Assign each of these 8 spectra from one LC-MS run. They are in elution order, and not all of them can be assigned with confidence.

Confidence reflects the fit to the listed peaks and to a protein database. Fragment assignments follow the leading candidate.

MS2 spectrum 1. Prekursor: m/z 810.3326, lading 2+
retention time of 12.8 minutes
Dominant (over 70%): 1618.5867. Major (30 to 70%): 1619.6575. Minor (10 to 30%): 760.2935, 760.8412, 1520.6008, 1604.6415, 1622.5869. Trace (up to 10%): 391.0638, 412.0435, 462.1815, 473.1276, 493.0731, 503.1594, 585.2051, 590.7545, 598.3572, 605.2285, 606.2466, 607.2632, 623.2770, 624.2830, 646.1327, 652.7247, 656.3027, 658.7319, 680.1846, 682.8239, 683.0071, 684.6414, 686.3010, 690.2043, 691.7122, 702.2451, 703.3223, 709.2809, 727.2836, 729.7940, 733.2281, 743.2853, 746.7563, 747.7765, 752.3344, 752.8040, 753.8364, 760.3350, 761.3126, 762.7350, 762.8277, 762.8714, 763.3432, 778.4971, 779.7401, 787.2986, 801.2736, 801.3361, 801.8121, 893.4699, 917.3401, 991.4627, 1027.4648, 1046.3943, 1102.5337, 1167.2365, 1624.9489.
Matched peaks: y6 at 702.25, y8 +NT at 917.34, y13++ at 709.28, b5 at 462.18, b7 +LQ at 703.32, b7-NH3 at 686.30, prec-NH3++ at 801.81, prec at 1619.66
Top hit: TTDGSLQNTSSEGS[Phospho]R
Probability correct: 40%
Alternatives: TTDGSLQNTS[Phospho]SEGSR 25%; TTDGSLQNTSS[Phospho]EGSR 25%
The doubt is over which residue is modified.
Organism: Homo sapiens

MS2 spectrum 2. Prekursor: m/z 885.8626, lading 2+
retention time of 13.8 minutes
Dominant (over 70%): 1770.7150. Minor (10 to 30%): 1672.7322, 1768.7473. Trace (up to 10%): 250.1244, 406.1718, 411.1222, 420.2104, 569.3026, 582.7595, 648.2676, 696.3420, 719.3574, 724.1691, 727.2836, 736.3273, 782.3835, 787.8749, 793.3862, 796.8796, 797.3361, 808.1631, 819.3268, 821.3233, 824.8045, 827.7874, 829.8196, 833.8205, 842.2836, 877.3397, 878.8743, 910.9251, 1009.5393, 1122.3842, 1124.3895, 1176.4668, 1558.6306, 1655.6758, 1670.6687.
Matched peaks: y12 at 1558.63, y13 +P at 1655.68, b7 at 793.39, y13-H2O++ at 819.33, prec-NH3++ at 877.34, prec at 1770.72
Top hit: DPTHDVKT[Phospho]PNT[Phospho]ETR
Probability correct: 30%
Alternatives: DPTHDVKT[Phospho]PNTET[Phospho]R 25%
The doubt is over which residue is modified.

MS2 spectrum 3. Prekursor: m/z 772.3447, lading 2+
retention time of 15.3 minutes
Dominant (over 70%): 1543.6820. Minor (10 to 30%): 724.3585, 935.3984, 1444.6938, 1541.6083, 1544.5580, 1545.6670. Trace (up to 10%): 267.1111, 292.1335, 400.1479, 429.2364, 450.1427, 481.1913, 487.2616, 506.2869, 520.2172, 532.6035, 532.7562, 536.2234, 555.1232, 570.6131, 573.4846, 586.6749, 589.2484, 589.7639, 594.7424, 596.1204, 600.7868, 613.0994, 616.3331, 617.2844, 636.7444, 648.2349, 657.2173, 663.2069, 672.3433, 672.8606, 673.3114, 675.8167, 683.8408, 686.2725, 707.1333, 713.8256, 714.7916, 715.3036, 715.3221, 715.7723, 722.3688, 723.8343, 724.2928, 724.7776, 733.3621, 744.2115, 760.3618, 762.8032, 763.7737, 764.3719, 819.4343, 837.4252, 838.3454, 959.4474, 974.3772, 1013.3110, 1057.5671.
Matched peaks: y4 at 487.26, y7 +PSS[Phospho] at 838.35, y8 +P at 935.40, b4 at 481.19, y8-H3PO4 at 837.43, b9-H3PO4 at 959.45, b9-H2O++ at 520.22, prec at 1543.68
Top hit: TSEYKPPSS[Phospho]PSQR
Probability correct: 70%
Alternatives: TSEYKPPS[Phospho]SPSQR 15%
The doubt is over which residue is modified.
Organism: Homo sapiens

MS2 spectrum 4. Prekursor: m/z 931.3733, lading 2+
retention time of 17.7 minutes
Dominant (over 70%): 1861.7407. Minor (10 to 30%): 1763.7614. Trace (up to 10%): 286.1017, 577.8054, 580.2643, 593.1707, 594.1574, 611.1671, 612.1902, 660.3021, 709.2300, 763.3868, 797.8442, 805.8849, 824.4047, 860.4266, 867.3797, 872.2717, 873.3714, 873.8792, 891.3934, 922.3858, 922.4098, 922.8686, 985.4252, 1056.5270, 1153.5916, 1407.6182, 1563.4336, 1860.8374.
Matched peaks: y6 at 660.30, y8 +VT at 860.43, y10 +PV at 1056.53, y11 +P at 1153.59, y13 +SS[Phospho] at 1407.62, b6-H3PO4 at 611.17
Top hit: S[Phospho]EASSS[Phospho]PPVVTSSSHSR
Probability correct: 45%
Alternatives: S[Phospho]EASS[Phospho]SPPVVTSSSHSR 20%; SEAS[Phospho]SS[Phospho]PPVVTSSSHSR 15%; SEAS[Phospho]S[Phospho]SPPVVTSSSHSR 5%
The doubt is over which residue is modified.
Organism: Homo sapiens

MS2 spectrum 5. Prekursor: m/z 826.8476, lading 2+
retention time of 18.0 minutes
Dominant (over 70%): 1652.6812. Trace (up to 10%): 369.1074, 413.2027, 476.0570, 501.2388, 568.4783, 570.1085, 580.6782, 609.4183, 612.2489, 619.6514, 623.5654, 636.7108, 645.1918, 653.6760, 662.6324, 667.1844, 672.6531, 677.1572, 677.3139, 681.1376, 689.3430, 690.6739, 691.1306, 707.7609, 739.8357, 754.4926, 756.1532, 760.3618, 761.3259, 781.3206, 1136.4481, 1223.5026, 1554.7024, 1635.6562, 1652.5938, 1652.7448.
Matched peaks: y10 at 1136.45, y11 +S at 1223.50, y11++ at 612.25, y13-H3PO4++ at 677.31, prec at 1652.68
Top hit: GSGDISSDSIDHS[Phospho]PAK
Probability correct: 45%
Alternatives: GSGDISSDS[Phospho]IDHSPAK 5%; GSGDISS[Phospho]DSIDHSPAK 5%
The doubt is over which residue is modified.

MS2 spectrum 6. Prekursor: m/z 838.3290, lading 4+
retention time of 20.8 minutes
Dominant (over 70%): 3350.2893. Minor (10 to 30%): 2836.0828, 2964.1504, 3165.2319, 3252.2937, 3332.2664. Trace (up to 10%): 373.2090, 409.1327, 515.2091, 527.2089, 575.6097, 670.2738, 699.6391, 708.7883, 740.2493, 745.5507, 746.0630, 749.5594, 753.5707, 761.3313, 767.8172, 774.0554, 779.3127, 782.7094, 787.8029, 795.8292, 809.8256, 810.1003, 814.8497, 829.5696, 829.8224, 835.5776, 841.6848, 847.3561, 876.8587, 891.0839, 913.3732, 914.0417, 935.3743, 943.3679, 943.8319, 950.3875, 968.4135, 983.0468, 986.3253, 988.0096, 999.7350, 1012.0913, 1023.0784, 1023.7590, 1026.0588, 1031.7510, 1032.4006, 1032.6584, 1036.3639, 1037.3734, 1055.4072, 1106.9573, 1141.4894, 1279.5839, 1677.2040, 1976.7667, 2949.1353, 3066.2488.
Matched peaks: y3 +PEK at 373.21, y10 at 1279.58, y19++ at 1141.49, y19+++ at 761.33, y21+++ +EE at 847.36, y23 +S[Phospho]E at 2836.08, y24 +Q at 2964.15, y25+++ +E at 1031.75, y25++++ at 774.06, y26+++ +A at 1055.41, b5 at 515.21, b18++ at 1036.36, y26-H3PO4 at 3066.25, b15-H3PO4++ at 829.82, prec at 3350.29
Top hit: GEAEQS[Phospho]EEEADEEDKAEDAREEEYEPEK
Probability correct: 90%
Modifications: phosphorylation on S6; Calculated monoisotopic mass: 3349.2791 Da; Error: +2.3 ppm; Matched intensity: 55%; Bond coverage: 8 of 27; Organism: Homo sapiens

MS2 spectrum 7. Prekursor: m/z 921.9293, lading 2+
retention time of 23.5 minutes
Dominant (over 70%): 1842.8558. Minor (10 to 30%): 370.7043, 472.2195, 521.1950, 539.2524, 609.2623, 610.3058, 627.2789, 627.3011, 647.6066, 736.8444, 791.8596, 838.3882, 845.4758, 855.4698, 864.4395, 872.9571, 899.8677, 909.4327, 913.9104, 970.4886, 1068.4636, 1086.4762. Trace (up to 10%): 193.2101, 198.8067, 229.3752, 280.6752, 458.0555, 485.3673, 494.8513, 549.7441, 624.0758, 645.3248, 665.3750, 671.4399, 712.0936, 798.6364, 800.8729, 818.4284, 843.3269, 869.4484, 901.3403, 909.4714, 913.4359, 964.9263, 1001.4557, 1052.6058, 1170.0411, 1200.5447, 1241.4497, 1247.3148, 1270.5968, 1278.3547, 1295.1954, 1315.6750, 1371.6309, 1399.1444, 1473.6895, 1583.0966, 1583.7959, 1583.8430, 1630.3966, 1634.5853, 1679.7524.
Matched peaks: y8 at 818.43, y10 +ST[Phospho] at 1086.48, y12 +AI at 1270.60, y13 +T at 1371.63, y14++ +T at 736.84, y15++ +Q at 800.87, b4 at 472.22, y10-H2O at 1068.46, y15-H2O++ at 791.86, b6-NH3 at 627.28, prec at 1842.86
Top hit: QNQTTAIST[Phospho]PASSEISK
Probability correct: 60%
Alternatives: QNQTTAIS[Phospho]TPASSEISK 25%
The doubt is over which residue is modified.
Organism: Homo sapiens

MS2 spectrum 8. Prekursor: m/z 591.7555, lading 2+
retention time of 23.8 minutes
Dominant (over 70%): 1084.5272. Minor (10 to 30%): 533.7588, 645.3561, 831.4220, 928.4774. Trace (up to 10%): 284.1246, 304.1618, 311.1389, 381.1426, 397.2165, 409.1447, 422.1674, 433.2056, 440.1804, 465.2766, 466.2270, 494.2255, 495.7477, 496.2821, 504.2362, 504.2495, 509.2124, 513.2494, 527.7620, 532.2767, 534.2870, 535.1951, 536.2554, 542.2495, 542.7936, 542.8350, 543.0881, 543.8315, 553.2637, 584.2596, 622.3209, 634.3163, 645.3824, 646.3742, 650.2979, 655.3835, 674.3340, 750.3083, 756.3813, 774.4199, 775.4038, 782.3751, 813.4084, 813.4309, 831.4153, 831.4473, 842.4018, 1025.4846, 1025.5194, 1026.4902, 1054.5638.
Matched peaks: y2 +ER at 304.16, y3 +E at 433.21, y4 +V at 532.28, y5 +I at 645.36, y7 +GE at 831.42, y8 +P at 928.48, b7 at 750.31, y7-H2O at 813.41, b4-H3PO4 at 311.14, b5-H3PO4 at 440.18, b6-H3PO4 at 553.26, internal-PGE at 284.12
Top hit: SS[Phospho]PGEIVEER
Probability correct: 75%
Alternatives: S[Phospho]SPGEIVEER 25%
The doubt is over which residue is modified.
Organism: Homo sapiens

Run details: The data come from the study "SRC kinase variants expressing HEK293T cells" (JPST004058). The sample is from Homo sapiens. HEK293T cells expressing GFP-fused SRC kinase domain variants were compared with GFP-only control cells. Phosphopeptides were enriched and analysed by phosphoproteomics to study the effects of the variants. Conditions of this sample: strain: HEK293T; material: cell lysate; extract: TiO2 phosphopeptide enrichment; genotype: GFP only (control). Protein digestion was performed with trypsin.